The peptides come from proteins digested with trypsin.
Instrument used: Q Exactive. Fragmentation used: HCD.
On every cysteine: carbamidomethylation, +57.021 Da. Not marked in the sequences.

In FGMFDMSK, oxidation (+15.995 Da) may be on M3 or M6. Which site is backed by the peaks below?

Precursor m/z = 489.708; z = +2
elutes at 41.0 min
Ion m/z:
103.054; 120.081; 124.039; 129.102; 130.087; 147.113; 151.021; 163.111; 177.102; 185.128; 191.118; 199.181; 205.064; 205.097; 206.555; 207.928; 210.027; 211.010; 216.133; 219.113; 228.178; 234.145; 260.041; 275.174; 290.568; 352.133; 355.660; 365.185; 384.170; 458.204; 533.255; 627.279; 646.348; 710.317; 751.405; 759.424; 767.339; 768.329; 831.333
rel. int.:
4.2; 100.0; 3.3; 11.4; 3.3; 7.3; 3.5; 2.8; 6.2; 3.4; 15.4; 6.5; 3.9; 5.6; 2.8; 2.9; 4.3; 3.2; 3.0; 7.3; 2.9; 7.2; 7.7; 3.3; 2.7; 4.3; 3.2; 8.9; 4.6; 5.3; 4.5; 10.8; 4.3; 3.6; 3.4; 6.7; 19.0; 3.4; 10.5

The modification must be on M3, not on M6, to fit b(3) at 352.133, y(3) at 365.185 and y(5) at 627.279. FGM(ox)FDMSK, modified at M3.

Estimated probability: 0.99
Assignments: 120.081 = Imm-F, 129.102 = y(1)-H2O, 130.087 = y(1)-NH3, 147.113 = y(1), 177.102 = a(2), 205.064 = int(GM(ox)), 205.097 = b(2), 216.133 = y(2)-H2O, 234.145 = y(2), 352.133 = b(3), 365.185 = y(3), 627.279 = y(5), 710.317 = y(6)-CH4SO, 767.339 = y(7)-CH4SO, 831.333 = y(7)